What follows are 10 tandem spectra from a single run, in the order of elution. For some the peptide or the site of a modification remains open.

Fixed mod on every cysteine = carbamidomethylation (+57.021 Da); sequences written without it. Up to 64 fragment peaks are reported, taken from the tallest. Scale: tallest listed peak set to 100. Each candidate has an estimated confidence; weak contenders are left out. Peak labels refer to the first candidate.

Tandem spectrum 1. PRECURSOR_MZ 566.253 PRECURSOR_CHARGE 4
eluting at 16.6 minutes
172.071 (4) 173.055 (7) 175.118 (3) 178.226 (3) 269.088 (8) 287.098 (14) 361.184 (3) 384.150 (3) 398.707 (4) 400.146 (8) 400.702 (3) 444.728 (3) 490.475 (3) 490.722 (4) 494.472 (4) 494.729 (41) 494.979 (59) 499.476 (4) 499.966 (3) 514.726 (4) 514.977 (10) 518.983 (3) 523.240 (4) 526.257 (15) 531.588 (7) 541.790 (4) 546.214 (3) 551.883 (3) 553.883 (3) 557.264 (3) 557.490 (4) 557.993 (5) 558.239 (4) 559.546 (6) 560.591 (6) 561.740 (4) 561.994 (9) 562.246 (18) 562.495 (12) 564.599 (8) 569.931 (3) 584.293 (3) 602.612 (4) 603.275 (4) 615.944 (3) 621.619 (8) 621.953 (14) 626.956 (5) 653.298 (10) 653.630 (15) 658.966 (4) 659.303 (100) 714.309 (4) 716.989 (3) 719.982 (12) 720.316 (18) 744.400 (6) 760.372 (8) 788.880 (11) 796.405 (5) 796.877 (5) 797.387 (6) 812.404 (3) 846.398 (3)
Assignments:
173.055: b2
175.118: y1
269.088: b3-H2O
287.098: b3
361.184: y3
384.150: internal NDGP
398.707: y7++
400.146: b4
494.729: y19++++
494.979: y19++++ 13C
523.240: y20++++
526.257: y15+++
561.994: p-NH3++++
562.246: p-NH3++++ 13C
562.495: p-NH3++++ 13C2
564.599: y16+++
602.612: y17+++
621.619: y18+++
621.953: y18+++ 13C
659.303: y19+++
760.372: y14++
788.880: y15++
796.405: y7
846.398: y16++
First choice: DGNP[Oxidation]GNDGPP[Oxidation]GRDGQP[Oxidation]GHKGER
Probability correct: 35%
Other candidates: none

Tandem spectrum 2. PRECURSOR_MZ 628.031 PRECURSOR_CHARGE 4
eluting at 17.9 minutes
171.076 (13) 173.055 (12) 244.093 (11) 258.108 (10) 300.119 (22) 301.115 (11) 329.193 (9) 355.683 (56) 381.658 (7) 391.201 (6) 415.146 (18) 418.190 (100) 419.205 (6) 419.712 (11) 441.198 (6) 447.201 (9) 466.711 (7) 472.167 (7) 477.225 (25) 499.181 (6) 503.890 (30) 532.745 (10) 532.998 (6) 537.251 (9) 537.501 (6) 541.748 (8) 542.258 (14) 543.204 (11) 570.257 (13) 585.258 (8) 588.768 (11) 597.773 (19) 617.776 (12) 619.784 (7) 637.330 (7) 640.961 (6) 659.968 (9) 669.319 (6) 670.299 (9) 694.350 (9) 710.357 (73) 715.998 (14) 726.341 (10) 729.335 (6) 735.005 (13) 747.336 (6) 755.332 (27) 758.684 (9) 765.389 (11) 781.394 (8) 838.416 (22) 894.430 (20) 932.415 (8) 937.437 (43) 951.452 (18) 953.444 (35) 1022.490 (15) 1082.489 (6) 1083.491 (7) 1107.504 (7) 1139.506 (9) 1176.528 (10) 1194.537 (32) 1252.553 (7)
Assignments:
173.055: b2
244.093: b3
301.115: b4
329.193: y3
588.768: b14-H2O++
597.773: b14++
710.357: y7-CH4SO
781.394: y8-CH4SO
838.416: y9-CH4SO
937.437: b11
1107.504: b13
1176.528: b14-H2O
1194.537: b14
First choice: GDAGPAGPKGEP[Oxidation]GSP[Oxidation]GENGAP[Oxidation]GQM[Oxidation]GPR
Probability correct: 35%
Other candidates: none

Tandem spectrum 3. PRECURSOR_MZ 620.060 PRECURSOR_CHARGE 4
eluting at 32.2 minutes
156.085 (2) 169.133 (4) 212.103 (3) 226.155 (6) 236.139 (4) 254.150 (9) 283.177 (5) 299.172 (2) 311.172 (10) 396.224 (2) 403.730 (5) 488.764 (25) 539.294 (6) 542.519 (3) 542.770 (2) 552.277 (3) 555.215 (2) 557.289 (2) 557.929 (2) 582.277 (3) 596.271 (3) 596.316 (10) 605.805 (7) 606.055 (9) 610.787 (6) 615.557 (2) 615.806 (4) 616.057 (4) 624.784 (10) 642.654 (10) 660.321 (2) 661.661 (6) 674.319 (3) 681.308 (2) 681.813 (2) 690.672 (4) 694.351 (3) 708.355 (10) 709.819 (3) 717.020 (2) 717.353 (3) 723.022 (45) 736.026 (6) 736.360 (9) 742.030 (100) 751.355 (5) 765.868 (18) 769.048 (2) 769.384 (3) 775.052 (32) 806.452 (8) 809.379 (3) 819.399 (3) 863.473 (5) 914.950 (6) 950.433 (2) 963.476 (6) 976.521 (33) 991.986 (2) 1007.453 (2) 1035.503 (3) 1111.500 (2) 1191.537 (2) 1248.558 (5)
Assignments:
226.155: a3
236.139: b3-H2O
254.150: b3
283.177: a4
299.172: internal P[Oxidation]GK
311.172: b4
396.224: internal PP[Oxidation]GK
403.730: y8++
488.764: y10++
539.294: y5
552.277: b7
557.289: y11++
557.929: b19+++
596.316: y6
605.805: y26++++
606.055: y26++++ 13C
615.557: p-H2O++++
615.806: p-NH3++++
616.057: p-NH3++++ 13C
642.654: y20+++
661.661: y21+++
674.319: b16-NH3++
690.672: y22+++
708.355: y15++
717.020: b24+++
717.353: b24+++ 13C
723.022: y23+++
736.026: b25+++
736.360: b25+++ 13C
742.030: y24+++
751.355: b17++
765.868: y16++
775.052: y25+++
806.452: y8
819.399: b10
863.473: y9
914.950: y19++
963.476: y20++
976.521: y10
991.986: y21++
1035.503: y22++
First choice: GPVGPSGPP[Oxidation]GKDGTSGHP[Oxidation]GPIGPP[Oxidation]GPR
Probability correct: 65%
Other candidates: none

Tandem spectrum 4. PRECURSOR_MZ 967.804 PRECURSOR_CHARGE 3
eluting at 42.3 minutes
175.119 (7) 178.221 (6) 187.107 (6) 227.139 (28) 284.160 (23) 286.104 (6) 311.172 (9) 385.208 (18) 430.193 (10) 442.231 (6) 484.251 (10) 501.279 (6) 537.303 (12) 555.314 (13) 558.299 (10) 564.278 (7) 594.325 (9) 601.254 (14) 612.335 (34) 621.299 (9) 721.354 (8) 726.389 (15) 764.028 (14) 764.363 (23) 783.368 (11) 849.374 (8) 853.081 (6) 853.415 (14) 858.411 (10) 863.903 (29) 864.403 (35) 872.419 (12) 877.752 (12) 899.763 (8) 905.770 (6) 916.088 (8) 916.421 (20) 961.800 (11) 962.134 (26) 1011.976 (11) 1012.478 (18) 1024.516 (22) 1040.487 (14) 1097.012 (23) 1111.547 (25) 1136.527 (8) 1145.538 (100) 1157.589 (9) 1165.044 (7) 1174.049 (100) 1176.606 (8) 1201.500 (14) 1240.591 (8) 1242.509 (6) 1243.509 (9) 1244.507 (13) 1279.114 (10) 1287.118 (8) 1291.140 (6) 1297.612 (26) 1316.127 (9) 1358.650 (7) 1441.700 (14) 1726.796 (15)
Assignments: -
First choice: unknown

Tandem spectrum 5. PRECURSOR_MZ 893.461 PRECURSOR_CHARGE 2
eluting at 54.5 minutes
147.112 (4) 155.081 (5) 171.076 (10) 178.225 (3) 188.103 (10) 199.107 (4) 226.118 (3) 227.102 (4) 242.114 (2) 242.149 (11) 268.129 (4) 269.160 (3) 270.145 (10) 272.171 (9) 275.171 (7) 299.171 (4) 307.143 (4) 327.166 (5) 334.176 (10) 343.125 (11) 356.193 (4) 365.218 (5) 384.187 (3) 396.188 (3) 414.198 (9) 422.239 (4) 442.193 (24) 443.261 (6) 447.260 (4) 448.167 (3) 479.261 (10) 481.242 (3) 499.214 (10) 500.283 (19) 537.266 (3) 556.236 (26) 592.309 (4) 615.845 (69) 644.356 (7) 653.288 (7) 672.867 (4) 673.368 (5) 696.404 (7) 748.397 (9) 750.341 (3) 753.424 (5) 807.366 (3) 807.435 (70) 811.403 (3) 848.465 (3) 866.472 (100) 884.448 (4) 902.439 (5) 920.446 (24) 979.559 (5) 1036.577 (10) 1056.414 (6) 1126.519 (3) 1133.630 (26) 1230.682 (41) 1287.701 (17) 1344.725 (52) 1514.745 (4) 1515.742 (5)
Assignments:
147.112: y1
155.081: internal GP
171.076: internal P[Oxidation]G
226.118: internal GPA
268.129: internal P[Oxidation]GP
270.145: internal P[Oxidation]GV
275.171: y3
327.166: internal P[Oxidation]GVG
343.125: b4
365.218: internal PPGL
384.187: internal P[Oxidation]GVGG
414.198: a5
422.239: internal PVGPA
442.193: b5
443.261: y5
479.261: internal PVGPAG
481.242: internal P[Oxidation]GVGGP
499.214: b6
500.283: y6
556.236: b7
615.845: y14++
644.356: y15++
653.288: b8
672.867: y16++
673.368: y16++ 13C
696.404: y8
750.341: b9
753.424: y9
807.366: b10
807.435: y19++
866.472: y10
884.448: p-H2O++
902.439: b11-H2O
920.446: b11
979.559: y11
1036.577: y12
1133.630: y13
1230.682: y14
1287.701: y15
1344.725: y16
First choice: GDP[Oxidation]GVGGPPGLP[Oxidation]GPVGPAGAK
Probability correct: 75%
Other candidates: none

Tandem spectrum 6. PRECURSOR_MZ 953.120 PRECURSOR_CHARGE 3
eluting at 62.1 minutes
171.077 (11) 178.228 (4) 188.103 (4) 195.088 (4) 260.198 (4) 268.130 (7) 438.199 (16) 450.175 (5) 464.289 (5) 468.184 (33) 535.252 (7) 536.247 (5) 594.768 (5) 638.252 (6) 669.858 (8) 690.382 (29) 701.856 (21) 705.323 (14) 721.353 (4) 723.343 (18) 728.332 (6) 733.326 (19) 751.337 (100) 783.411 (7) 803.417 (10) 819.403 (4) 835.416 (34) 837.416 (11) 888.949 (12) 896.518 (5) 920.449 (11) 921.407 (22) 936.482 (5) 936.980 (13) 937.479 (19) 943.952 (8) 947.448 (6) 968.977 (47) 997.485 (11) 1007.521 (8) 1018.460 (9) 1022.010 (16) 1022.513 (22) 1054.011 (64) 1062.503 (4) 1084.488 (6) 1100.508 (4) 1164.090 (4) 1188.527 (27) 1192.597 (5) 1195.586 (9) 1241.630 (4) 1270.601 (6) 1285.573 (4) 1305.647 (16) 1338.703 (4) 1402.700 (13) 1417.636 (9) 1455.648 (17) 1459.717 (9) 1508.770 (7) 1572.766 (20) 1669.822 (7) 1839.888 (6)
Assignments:
171.077: internal P[Oxidation]G
195.088: b2
260.198: y2
268.130: internal P[Oxidation]GP
438.199: internal P[Oxidation]GPP[Oxidation]G
450.175: b5-H2O
464.289: y4
468.184: b5
535.252: internal P[Oxidation]GPP[Oxidation]GP
594.768: b13++
638.252: b7
669.858: y13-CH4SO++
690.382: y6
701.856: y13++
721.353: y14-H2O++
723.343: a8
728.332: b16++
733.326: b8-H2O
751.337: b8
803.417: y16-CH4SO++
819.403: y7-H2O
835.416: y16++
837.416: y7
920.449: y18++
921.407: b10
936.482: y8
936.980: y19-CH4SO++
937.479: y19-CH4SO++ 13C
947.448: p-NH3+++
968.977: y19++
997.485: y20++
1007.521: y9
1018.460: b11
1022.010: y21-CH4SO++
1022.513: y21-CH4SO++ 13C
1054.011: y21++
1084.488: b23++
1188.527: b13
1192.597: y11
1195.586: y24++
1285.573: b14
1305.647: y12
1338.703: y13-CH4SO
1402.700: y13
1455.648: b16
1459.717: y14
1508.770: y15-CH4SO
1572.766: y15
1669.822: y16
1839.888: y18
First choice: GHSGEP[Oxidation]GLP[Oxidation]GPP[Oxidation]GPP[Oxidation]GPP[Oxidation]GQAVM[Oxidation]PEGFIK
Probability correct: 75%
Other candidates: none

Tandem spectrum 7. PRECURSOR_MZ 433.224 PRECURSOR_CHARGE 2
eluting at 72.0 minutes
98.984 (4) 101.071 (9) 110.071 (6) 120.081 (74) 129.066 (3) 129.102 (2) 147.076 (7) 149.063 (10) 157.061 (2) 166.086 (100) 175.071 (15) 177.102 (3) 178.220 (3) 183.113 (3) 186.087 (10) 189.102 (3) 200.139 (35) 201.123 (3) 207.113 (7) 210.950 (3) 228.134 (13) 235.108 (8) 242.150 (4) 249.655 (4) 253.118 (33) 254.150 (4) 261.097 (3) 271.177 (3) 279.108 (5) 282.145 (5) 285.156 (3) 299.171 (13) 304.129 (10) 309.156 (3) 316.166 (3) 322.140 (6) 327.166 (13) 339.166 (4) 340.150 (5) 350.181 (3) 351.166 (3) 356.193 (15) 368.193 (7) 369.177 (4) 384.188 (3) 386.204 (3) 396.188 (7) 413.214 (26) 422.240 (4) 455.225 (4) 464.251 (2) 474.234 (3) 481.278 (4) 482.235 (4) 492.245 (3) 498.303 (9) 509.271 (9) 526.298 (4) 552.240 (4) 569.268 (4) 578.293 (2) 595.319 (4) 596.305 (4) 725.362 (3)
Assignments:
101.071: imm. Q
120.081: imm. F
147.076: internal SS-CO
157.061: internal SS-H2O
166.086: y1
175.071: internal SS
183.113: internal IS-H2O
186.087: internal QG
200.139: a2
201.123: internal IS
228.134: b2
235.108: y2-H2O
242.150: internal LQ
253.118: y2
299.171: internal LQG
322.140: y3-H2O
339.166: b3-NH3
340.150: y3
356.193: b3
386.204: internal QGIS
396.188: b4-NH3
413.214: b4
492.245: y5-H2O
498.303: a5
509.271: b5-NH3
526.298: b5
595.319: b6-H2O
596.305: b6-NH3
First choice: NLQGISSF
Probability correct: 99%
Other candidates: none
Molecular formula: C38H60N10O13 | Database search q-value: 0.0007 | Protein match: Collagen alpha-2(VI) chain (COL6A2, P12110) | Location: 121-128 | Species: Homo sapiens | Order not shown by the fragments: N1-L2

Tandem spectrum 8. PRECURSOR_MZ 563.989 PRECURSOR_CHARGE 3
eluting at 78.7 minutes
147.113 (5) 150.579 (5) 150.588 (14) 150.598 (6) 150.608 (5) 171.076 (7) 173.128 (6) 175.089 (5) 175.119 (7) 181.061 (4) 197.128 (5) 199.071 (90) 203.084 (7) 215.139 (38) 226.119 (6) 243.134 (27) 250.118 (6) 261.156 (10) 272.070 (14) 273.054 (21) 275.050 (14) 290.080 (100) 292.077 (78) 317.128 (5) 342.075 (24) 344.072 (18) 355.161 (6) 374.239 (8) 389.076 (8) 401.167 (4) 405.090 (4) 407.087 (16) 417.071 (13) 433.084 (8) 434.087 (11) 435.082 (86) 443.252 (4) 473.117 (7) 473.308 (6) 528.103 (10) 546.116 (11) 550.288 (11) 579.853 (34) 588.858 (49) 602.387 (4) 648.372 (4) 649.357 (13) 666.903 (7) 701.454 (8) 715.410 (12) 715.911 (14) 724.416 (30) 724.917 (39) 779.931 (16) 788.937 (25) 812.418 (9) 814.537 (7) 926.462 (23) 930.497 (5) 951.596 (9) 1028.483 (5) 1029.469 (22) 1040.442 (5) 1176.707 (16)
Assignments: -
First choice: no confident match

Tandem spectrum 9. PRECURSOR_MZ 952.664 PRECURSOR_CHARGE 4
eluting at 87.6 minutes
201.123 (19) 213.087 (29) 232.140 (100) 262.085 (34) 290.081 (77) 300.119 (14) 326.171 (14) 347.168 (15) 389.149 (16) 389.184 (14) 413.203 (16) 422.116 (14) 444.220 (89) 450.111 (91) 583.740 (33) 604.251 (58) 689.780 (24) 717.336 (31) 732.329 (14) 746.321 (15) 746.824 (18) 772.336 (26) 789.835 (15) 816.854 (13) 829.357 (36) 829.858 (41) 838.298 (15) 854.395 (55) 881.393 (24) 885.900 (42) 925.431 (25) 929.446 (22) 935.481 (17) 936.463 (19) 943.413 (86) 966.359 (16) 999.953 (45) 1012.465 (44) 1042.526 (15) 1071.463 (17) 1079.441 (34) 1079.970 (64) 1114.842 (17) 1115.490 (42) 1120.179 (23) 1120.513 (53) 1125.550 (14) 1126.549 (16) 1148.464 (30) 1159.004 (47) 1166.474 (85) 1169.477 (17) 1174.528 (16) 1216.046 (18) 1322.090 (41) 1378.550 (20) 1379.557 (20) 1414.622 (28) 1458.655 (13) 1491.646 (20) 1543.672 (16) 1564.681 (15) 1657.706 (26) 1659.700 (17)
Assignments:
201.123: internal LS
213.087: internal PN[Deamidated]
232.140: y2
262.085: a2
290.081: b2
347.168: y3
389.149: internal CID
422.116: a3
444.220: y4
450.111: b3
583.740: b10++
604.251: y5
717.336: y6
772.336: y13++
829.357: y14++
829.858: y14++ 13C
838.298: b7
854.395: y7
885.900: y15++
925.431: y8
943.413: y16++
966.359: b8
999.953: y17++
1012.465: y9
1071.463: y18-NH3++
1079.441: b9
1079.970: y18++
1115.490: y19++
1125.550: y10
1126.549: y10 13C
1148.464: b10-H2O
1159.004: y20++
1166.474: b10
1414.622: y12
1543.672: y13
1657.706: y14
First choice: CECPPGHQLSPNISACIDINECELSAHLCPN[Deamidated]GR picked at isotope +1
Probability correct: 90%
Other candidates: none
Molecular formula: C154H244N48O55S5 | Protein match: Fibrillin-1 (FBN1, P35555) | Location: 1138-1170 | Species: Homo sapiens | Order not shown by the fragments: C1-E2, P4-H7, P11-I13, C22-E23, G32-R33

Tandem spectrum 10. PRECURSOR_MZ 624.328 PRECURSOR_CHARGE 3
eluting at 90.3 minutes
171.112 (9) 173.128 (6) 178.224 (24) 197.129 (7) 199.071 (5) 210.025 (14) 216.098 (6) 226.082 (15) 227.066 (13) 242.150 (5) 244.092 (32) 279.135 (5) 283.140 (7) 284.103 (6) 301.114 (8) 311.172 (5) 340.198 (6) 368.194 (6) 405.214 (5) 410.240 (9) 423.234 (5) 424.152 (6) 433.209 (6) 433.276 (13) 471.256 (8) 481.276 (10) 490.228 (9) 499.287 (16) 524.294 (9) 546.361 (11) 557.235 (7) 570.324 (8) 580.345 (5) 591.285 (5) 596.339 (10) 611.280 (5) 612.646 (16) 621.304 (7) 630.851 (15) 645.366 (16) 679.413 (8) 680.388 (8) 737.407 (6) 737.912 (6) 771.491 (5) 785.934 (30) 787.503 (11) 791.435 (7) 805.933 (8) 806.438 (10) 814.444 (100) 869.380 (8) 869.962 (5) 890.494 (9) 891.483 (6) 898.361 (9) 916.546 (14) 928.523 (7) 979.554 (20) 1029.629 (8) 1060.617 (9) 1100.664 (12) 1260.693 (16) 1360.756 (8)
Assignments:
171.112: internal LG
216.098: a2
226.082: b2-H2O
227.066: b2-NH3
242.150: internal QI
244.092: b2
283.140: internal QGP
301.114: b3
311.172: internal PNV
368.194: internal GPNV
433.276: y4
524.294: y14+++
546.361: y5
611.280: b6
630.851: y11++
680.388: y12++
737.407: y13++
737.912: y13++ 13C
785.934: y14++
787.503: y7
805.933: y15-NH3++
806.438: y15-NH3++ 13C
814.444: y15++
869.962: y16-NH3++
916.546: y8
1029.629: y9
1100.664: y10
1260.693: y11
First choice: DQGPNVCALQ[Deamidated]QILGTKK
Probability correct: 95%
Other candidates: none
Molecular formula: C79H135N23O27S | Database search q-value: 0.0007 | Protein match: Periostin (POSTN, Q15063) | Location: 38-54 | Species: Homo sapiens | Order not shown by the fragments: D1-Q2, Q11-I12, G14-K17

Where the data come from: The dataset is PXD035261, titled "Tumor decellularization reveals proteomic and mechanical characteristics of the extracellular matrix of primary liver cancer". The sample originates from Homo sapiens. The study characterizes the extracellular matrix of primary liver cancers (hepatocellular carcinoma and cholangiocarcinoma) by decellularizing tumor and adjacent liver tissue and profiling the matrix proteome, alongside mechanical testing. Tumor and adjacent non-tumor matrix scaffolds from patients were analyzed by label-free proteomics, some with repeat injections. The digesting enzyme was trypsin. MS/MS on Orbitrap Fusion Lumos, fragmentation by HCD.